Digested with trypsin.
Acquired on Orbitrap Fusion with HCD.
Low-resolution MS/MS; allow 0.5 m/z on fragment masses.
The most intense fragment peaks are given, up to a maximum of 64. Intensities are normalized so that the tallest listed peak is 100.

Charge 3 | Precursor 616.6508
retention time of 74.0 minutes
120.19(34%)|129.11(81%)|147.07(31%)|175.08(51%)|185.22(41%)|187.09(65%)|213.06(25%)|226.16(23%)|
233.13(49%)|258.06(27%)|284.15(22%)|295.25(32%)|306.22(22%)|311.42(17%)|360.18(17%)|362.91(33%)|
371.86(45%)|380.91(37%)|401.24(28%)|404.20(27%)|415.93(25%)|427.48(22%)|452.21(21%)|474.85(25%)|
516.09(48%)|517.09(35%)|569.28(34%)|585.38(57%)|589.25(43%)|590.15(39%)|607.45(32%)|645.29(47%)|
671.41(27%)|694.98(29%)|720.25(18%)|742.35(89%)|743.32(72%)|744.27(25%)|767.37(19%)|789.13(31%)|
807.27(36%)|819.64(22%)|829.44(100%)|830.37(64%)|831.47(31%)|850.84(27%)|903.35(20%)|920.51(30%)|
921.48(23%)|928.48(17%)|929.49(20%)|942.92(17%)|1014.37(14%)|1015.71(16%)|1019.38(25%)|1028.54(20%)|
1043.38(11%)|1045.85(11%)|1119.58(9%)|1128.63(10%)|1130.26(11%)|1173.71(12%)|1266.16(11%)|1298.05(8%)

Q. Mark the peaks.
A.
175.08 → y1
401.24 → y3
516.09 → y4
645.29 → y5
742.35 → y6
371.86 → y6++
829.44 → y7
928.48 → y8
1128.63 → y10
850.84 → y15++
311.42 → b5++
720.25 → b6
807.27 → b7
404.20 → b7++
920.51 → b8
1019.38 → b9
903.35 → b8-NH3
830.37 → y7 iso1

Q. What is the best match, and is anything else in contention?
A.
  FDDDKVSIVSPEDILR [very high]

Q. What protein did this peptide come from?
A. Ubiquitin carboxyl-terminal hydrolase (XELAEV_18031896mg, A0A974CQ80), residues 446 to 461 (other genes whose proteins hold it: 1).

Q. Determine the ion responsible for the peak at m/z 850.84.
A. That peak, m/z 850.84, is y15++: the last 15 residues (DDDKVSIVSPEDILR), charge 2+.